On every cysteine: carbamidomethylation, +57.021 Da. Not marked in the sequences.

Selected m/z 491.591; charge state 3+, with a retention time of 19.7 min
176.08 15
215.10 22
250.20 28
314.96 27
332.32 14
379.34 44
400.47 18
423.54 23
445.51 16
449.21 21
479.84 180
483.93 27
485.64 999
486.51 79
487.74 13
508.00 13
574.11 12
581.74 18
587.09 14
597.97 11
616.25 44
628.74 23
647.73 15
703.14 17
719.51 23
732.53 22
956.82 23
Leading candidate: ELTDKEEEVRPK, 0.99
PTMs: none | Formula: C62H105N17O24 | Monoisotopic mass: 1471.7518 Da | Cleavages seen: 4 of 11 | Residues whose order the peaks leave open: E1-L2, T3-E6, V9-K12
Peak annotations:
* 250.20 = y_4++
* 314.96 = y_5++
* 379.34 = y_6++
* 423.54 = b_7++
* 485.64 = p-H2O+++
* 616.25 = y_10++
* 628.74 = y_5

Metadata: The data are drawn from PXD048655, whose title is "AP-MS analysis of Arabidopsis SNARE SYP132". This sample is of Arabidopsis thaliana origin. Experimental condition: material: plasma membrane fraction, GFP-trap co-immunoprecipitate. Proteolytic enzyme: trypsin. Spectra from LTQ Orbitrap Elite, fragmentation method CID. Expect fragment mass errors of up to 0.5 m/z.